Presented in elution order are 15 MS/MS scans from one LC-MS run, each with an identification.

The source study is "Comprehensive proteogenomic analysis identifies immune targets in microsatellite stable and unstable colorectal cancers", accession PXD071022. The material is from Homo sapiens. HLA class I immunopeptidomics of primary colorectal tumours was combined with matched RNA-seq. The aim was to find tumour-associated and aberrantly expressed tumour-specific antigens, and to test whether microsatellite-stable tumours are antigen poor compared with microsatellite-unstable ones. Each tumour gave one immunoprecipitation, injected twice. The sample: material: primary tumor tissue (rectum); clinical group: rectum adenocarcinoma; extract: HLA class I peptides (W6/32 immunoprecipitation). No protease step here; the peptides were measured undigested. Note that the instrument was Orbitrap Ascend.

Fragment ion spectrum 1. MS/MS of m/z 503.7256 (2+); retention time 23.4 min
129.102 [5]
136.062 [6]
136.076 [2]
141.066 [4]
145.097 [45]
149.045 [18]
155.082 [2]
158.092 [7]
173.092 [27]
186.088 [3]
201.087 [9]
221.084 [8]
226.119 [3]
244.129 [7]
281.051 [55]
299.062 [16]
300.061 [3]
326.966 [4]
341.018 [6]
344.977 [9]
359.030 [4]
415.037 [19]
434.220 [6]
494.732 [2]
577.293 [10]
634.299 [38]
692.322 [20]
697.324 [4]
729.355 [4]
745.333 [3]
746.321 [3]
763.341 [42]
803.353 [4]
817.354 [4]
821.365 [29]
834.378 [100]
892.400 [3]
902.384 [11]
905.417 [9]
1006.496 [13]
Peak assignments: 158.092 -> a2, 186.088 -> b2, 577.293 -> y5, 692.322 -> y6, 803.353 -> y7-H2O, 821.365 -> y7, 892.400 -> y8
Likeliest peptide: NAEDSDRSL
Chance of being right: 90%
Share of listed intensity explained: 14% | Order taken from the database: S5-L9

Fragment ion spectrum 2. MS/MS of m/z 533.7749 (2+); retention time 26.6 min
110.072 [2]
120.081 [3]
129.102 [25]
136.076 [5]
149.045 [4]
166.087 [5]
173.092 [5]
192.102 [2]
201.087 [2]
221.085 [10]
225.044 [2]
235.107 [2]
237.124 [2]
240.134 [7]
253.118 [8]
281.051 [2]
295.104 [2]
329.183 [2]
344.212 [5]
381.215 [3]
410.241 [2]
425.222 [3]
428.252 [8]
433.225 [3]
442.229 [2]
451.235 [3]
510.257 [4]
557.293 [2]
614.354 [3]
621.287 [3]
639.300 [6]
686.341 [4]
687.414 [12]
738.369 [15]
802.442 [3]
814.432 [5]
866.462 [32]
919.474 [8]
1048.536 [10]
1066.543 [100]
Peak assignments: 120.081 -> imm(F), 166.087 -> y1, 173.092 -> a2, 201.087 -> b2, 235.107 -> y2-H2O, 253.118 -> y2, 329.183 -> b3, 381.215 -> y3, 410.241 -> b4-H2O, 425.222 -> y7-NH3^2, 428.252 -> b4, 442.229 -> b8-H2O^2, 451.235 -> b8^2, 510.257 -> y4, 557.293 -> b5, 621.287 -> y5-H2O, 639.300 -> y5, 686.341 -> b6, 738.369 -> y6, 814.432 -> b7, 866.462 -> y7, 1066.543 -> precursor
Likeliest peptide: AEKVEEKSF
Chance of being right: 99%
Share of listed intensity explained: 67% | Order taken from the database: A1-E2

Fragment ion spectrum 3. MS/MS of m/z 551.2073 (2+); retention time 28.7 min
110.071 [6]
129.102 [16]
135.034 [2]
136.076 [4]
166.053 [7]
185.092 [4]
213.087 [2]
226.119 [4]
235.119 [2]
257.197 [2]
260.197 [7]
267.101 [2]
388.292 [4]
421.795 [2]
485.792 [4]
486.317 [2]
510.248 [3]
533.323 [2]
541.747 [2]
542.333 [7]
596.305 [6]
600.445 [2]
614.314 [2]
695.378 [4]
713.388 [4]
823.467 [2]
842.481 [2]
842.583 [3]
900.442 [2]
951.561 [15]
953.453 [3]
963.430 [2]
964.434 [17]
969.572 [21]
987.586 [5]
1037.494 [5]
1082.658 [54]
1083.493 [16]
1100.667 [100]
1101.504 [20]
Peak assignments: 136.076 -> imm(Y), 166.053 -> y1, 185.092 -> a2, 213.087 -> b2, 267.101 -> y2
Likeliest peptide: DPENTDYTM[+15.9949]
Chance of being right: 90%
Share of listed intensity explained: 5% | Order taken from the database: D1-P2, E3-Y7
Further peaks fit a co-eluting peptide: EENKLVKKI, charge 2, m/z 550.84; its peaks: 260.197 -> y2, 388.292 -> y3, 600.445 -> y5, 614.314 -> b5, 713.388 -> b6, 842.583 -> y7, 969.572 -> b8

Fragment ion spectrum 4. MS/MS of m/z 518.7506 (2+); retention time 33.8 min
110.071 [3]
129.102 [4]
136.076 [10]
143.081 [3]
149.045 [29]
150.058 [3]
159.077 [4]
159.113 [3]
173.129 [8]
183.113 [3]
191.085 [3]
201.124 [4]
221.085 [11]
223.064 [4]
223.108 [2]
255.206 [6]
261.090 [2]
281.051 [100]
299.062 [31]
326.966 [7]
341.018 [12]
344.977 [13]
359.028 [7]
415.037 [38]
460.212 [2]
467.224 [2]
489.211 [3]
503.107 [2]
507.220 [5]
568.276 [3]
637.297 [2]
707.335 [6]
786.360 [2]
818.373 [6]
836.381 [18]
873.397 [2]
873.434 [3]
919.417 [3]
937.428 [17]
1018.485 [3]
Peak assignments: 110.071 -> imm(H), 136.076 -> imm(Y), 173.129 -> a2, 183.113 -> b2-H2O, 201.124 -> b2, 460.212 -> y8-H2O^2, 467.224 -> internal ETVH, 489.211 -> y4-H2O, 507.220 -> y4, 707.335 -> y6, 818.373 -> y7-H2O, 836.381 -> y7, 919.417 -> y8-H2O, 937.428 -> y8
Likeliest peptide: VTETVHTSY
Chance of being right: 99%
Share of listed intensity explained: 23% | Order taken from the database: T4-V5, H6-Y9

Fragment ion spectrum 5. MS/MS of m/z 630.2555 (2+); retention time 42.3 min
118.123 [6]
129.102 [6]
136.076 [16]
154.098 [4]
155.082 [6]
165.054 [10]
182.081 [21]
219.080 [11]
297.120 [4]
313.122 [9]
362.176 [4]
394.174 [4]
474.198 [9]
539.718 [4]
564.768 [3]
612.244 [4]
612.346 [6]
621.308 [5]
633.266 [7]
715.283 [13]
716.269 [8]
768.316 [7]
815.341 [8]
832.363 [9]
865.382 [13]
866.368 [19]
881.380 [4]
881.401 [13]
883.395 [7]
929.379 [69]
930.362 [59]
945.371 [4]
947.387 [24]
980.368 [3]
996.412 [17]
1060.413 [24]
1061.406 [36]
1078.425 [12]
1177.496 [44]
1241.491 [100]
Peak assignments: 136.076 -> imm(Y), 182.081 -> y1, 297.120 -> b3-H2O, 313.122 -> y2, 474.198 -> b8^2, 539.718 -> b9^2, 715.283 -> b6-H2O, 716.269 -> b6-NH3, 815.341 -> b7-NH3, 832.363 -> b7, 881.380 -> y7-CH4SO, 883.395 -> b8-CH4SO, 929.379 -> b8-H2O, 930.362 -> b8-NH3, 945.371 -> y7, 947.387 -> b8, 996.412 -> y8-CH4SO, 1060.413 -> y8, 1061.406 -> b9-NH3, 1078.425 -> b9
Likeliest peptide: QADM[+15.9949]RDVDMY
Chance of being right: 99%
Share of listed intensity explained: 57% | Order taken from the database: Q1-A2, M4-V7

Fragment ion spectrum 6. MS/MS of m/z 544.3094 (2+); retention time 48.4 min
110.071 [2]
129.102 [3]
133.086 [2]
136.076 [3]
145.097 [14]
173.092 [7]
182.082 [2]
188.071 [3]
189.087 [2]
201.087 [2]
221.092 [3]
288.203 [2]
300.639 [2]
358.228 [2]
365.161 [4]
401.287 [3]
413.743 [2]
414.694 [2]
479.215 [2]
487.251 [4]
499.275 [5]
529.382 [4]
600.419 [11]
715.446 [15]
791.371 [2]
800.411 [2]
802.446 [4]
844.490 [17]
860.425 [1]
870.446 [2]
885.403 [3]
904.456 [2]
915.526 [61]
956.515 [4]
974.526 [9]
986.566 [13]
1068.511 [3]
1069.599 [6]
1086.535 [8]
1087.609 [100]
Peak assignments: 145.097 -> a2, 173.092 -> b2, 201.087 -> internal AE, 288.203 -> y2, 358.228 -> y6^2, 401.287 -> y3, 413.743 -> y7-H2O^2, 529.382 -> y4, 600.419 -> y5, 715.446 -> y6, 800.411 -> b8, 844.490 -> y7, 915.526 -> y8, 956.515 -> b9, 986.566 -> y9, 1087.609 -> precursor
Likeliest peptide: TAAEDAKLRL
Chance of being right: 99%
Share of listed intensity explained: 77% | Order taken from the database: none

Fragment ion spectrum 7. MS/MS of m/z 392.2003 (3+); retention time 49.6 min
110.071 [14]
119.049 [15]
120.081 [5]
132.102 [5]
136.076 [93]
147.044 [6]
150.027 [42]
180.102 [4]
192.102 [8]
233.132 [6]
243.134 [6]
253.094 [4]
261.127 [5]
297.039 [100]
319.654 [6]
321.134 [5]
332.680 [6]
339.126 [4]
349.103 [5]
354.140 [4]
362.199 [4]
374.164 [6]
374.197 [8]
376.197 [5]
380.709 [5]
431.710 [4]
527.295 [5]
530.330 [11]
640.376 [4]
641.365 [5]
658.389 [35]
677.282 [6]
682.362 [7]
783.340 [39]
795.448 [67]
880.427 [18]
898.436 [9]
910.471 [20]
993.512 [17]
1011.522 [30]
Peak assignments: 110.071 -> imm(H), 132.102 -> y1, 136.076 -> imm(Y), 243.134 -> y2-H2O, 253.094 -> internal DH, 354.140 -> internal TDH, 527.295 -> internal QRLE, 530.330 -> y4, 640.376 -> y5-H2O, 641.365 -> y5-NH3, 658.389 -> y5, 795.448 -> y6, 910.471 -> y7, 993.512 -> y8-H2O, 1011.522 -> y8
Likeliest peptide: YTDHQRLEL
Chance of being right: 99%
Share of listed intensity explained: 50% | Order taken from the database: R6-E8

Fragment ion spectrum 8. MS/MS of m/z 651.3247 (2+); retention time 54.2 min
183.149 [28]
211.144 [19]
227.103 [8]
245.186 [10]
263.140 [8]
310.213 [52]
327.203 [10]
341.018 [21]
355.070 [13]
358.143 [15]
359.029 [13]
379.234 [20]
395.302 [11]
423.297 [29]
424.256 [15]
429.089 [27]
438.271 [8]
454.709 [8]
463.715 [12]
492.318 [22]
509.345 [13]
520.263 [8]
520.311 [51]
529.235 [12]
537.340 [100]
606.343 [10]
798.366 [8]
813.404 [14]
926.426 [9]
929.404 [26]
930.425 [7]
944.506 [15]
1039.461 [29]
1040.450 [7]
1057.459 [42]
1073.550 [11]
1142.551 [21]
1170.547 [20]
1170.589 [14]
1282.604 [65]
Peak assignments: 245.186 -> y2, 358.143 -> b3, 529.235 -> b9^2, 929.404 -> b8, 944.506 -> y8, 1039.461 -> b9-H2O, 1057.459 -> b9, 1073.550 -> y9, 1142.551 -> a10, 1170.547 -> b10
Likeliest peptide: MPEAEENKQII
Chance of being right: 98%
Share of listed intensity explained: 24% | Order taken from the database: M1-P2, A4-K8

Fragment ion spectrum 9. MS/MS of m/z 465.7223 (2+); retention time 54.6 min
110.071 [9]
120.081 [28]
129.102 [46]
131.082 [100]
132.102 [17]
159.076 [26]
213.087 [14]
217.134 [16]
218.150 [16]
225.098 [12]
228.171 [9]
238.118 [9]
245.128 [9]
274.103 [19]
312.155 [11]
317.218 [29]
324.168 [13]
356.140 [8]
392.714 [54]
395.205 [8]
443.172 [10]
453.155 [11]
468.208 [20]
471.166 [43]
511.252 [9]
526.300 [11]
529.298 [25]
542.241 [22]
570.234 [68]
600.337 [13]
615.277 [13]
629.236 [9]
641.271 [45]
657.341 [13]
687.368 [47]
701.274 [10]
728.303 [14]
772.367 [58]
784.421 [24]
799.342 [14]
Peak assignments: 110.071 -> imm(H), 131.082 -> a2, 132.102 -> y1, 159.076 -> b2, 274.103 -> b3, 324.168 -> internal SHV, 356.140 -> internal MSH, 395.205 -> internal SHVA, 471.166 -> internal DMSH, 526.300 -> y5, 629.236 -> b6, 657.341 -> y6, 728.303 -> b7, 772.367 -> y7, 799.342 -> b8
Likeliest peptide: SADMSHVAL
Chance of being right: 99%
Share of listed intensity explained: 39% | Order taken from the database: S1-A2, S5-H6
Further peaks fit a co-eluting peptide: FPSAPDVKA, charge 2, m/z 466.25; its peaks: 218.150 -> y2, 245.128 -> b2, 317.218 -> y3, 529.298 -> y5, 600.337 -> y6, 615.277 -> b6, 687.368 -> y7, 784.421 -> y8

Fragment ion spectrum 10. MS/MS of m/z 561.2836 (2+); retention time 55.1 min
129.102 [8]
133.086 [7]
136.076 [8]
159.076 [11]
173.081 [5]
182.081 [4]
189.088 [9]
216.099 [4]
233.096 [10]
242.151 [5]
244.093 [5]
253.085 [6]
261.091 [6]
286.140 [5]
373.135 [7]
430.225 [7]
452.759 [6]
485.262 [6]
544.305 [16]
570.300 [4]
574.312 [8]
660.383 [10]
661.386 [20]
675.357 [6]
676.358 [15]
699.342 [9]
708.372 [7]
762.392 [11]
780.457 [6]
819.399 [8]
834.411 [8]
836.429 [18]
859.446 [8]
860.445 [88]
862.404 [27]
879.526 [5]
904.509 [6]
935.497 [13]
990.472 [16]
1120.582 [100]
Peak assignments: 136.076 -> imm(Y), 159.076 -> a2, 242.151 -> y2-H2O, 286.140 -> b3, 570.300 -> b5, 699.342 -> b6, 708.372 -> y5, 819.399 -> y6-NH3, 834.411 -> a7, 836.429 -> y6, 862.404 -> b7, 935.497 -> y7, 990.472 -> b8
Likeliest peptide: DAVQREYQL
Chance of being right: 99%
Share of listed intensity explained: 26% | Order taken from the database: D1-A2
Further peaks fit a co-eluting peptide: MEPSTAARAW, charge 2, m/z 560.27; its peaks: 261.091 -> b2, 574.312 -> y5, 675.357 -> y6, 762.392 -> y7, 859.446 -> y8

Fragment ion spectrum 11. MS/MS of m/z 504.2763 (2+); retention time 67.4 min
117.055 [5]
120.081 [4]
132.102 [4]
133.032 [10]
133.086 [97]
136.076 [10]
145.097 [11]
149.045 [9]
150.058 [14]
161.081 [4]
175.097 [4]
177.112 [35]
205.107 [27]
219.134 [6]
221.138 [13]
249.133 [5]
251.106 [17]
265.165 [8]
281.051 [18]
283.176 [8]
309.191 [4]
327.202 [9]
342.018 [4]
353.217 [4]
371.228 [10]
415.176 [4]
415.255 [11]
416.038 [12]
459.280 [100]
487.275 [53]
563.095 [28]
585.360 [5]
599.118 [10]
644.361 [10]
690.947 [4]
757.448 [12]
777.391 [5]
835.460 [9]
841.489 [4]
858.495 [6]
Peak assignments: 145.097 -> a2, 150.058 -> y1, 251.106 -> y2, 644.361 -> b6, 757.448 -> b7, 835.460 -> y7, 858.495 -> b8
Likeliest peptide: TATKIEITM
Chance of being right: 90%
Share of listed intensity explained: 13% | Order taken from the database: T1-A2, T3-E6

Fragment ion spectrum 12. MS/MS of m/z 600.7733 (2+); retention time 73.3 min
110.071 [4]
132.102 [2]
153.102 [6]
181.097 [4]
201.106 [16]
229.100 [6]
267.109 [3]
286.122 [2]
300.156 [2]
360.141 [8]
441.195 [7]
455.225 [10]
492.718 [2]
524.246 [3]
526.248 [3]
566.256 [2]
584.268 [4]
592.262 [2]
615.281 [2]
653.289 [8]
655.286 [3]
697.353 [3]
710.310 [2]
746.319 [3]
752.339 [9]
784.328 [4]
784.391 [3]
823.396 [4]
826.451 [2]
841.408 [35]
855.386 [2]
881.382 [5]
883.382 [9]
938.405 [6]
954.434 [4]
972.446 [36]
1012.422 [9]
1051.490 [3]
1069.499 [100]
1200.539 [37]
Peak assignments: 110.071 -> imm(H), 132.102 -> y1, 201.106 -> a2, 229.100 -> b2, 267.109 -> internal EH, 286.122 -> internal PMG, 300.156 -> y3-H2O, 360.141 -> b3, 455.225 -> y4, 526.248 -> y10-H2O^2, 566.256 -> y5-H2O, 584.268 -> y5, 592.262 -> precursor-NH3^2, 615.281 -> internal PMGSLE, 697.353 -> y6, 746.319 -> b7, 784.391 -> y7, 823.396 -> y8-H2O, 841.408 -> y8, 855.386 -> a8, 883.382 -> b8, 954.434 -> y9-H2O, 972.446 -> y9, 1012.422 -> b9, 1051.490 -> y10-H2O, 1069.499 -> y10, 1200.539 -> precursor
Likeliest peptide: MPMGSLEHEGL
Chance of being right: 99%
Share of listed intensity explained: 84% | Order taken from the database: none

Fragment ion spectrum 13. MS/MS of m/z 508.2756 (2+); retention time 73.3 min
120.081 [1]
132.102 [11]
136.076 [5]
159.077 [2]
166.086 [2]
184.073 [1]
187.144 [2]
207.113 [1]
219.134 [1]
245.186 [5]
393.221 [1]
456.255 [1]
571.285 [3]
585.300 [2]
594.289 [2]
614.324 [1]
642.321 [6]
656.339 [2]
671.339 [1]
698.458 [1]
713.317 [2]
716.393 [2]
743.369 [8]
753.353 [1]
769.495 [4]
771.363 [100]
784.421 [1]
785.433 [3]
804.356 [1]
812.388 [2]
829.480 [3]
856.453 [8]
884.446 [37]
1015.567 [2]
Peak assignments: 132.102 -> y1, 159.077 -> a2, 245.186 -> y2, 456.255 -> b4, 571.285 -> b5, 614.324 -> a6, 642.321 -> b6, 716.393 -> y6, 743.369 -> a7, 753.353 -> b7-H2O, 771.363 -> b7, 829.480 -> y7, 856.453 -> a8, 884.446 -> b8
Likeliest peptide: DAIRDAEIL
Chance of being right: 99%
Share of listed intensity explained: 83% | Order taken from the database: D1-A2

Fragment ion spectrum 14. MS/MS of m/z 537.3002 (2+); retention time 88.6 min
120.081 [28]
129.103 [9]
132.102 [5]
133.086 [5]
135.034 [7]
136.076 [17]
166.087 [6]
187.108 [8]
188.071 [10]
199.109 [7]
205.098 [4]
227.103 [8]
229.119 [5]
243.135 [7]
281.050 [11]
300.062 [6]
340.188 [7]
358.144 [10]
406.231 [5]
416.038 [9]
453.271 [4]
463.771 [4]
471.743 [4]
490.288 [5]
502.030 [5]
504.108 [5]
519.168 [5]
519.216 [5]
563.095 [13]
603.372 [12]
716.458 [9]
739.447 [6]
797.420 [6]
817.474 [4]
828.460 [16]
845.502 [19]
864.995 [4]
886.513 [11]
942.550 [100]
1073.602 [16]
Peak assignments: 132.102 -> y1, 199.109 -> internal PE-CO, 227.103 -> internal PE, 243.135 -> y2-H2O, 340.188 -> internal PEI, 358.144 -> b3, 453.271 -> internal PEIL, 490.288 -> y4, 603.372 -> y5, 716.458 -> y6, 845.502 -> y7, 942.550 -> y8
Likeliest peptide: MPEILKTEL
Chance of being right: 99%
Share of listed intensity explained: 45% | Order taken from the database: K6-E8

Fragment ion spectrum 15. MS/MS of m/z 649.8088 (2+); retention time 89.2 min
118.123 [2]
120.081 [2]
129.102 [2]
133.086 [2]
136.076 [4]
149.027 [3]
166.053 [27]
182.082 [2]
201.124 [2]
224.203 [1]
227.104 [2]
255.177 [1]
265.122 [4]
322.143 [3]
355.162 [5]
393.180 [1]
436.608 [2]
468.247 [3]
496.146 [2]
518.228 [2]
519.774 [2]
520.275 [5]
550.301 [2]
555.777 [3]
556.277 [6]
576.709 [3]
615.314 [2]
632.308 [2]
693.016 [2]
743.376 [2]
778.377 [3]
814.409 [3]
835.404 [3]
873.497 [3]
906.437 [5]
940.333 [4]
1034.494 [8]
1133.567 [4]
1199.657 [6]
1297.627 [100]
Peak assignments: 120.081 -> imm(F), 136.076 -> imm(Y), 166.053 -> y1, 201.124 -> y2-CH4SO, 265.122 -> y2, 322.143 -> y3, 355.162 -> internal PEQ, 393.180 -> y4, 468.247 -> internal PEQL, 518.228 -> b4, 615.314 -> internal PEQLF, 778.377 -> b6, 835.404 -> b7, 906.437 -> b8, 1034.494 -> b10, 1133.567 -> b11
Likeliest peptide: YPEQLFGAAGVM[+15.9949]
Chance of being right: 99%
Share of listed intensity explained: 33% | Order taken from the database: Y1-Q4, L5-F6